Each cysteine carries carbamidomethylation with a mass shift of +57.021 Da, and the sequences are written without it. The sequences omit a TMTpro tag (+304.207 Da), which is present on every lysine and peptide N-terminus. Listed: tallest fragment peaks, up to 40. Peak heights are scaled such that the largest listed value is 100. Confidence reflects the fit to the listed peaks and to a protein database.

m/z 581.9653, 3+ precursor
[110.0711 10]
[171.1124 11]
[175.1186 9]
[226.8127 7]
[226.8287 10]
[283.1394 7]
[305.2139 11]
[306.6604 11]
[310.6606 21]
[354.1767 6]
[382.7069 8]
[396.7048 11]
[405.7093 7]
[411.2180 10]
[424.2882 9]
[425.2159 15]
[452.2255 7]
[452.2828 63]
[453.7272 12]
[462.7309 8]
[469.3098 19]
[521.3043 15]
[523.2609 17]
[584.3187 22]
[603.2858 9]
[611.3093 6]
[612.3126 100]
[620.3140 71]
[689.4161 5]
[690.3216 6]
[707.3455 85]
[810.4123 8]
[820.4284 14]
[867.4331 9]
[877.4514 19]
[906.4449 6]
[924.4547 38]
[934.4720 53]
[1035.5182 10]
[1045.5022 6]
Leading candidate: FCPTGGISPANYR (prob. 99%)
Formula: C71[13C]7H119N19[15N]2O22S; Monoisotopic mass: 1742.8735 Da; Mass error: +0.3 ppm; Matched intensity: 79%; Observed mass: 1742.874 Da; Order not fixed by the main ion series: N11-Y12
Annotation: 171.11: internal GI, 175.12: y1, 283.14: internal PAN, 305.21: intact tag, 310.66: y5++, 354.18: y6++, 424.29: a1, 452.23: y3, 452.28: b1, 523.26: y4, 584.32: a2, 603.29: y5-NH3, 612.31: b2, 620.31: y5, 690.32: y6-NH3, 707.35: y6, 810.41: b4, 820.43: y7, 867.43: b5, 877.45: y8, 906.44: b6-H2O, 924.45: b6, 934.47: y9, 1035.52: y10

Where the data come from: The enzyme used for digestion was trypsin. What were the spectra measured on? Orbitrap Fusion Lumos.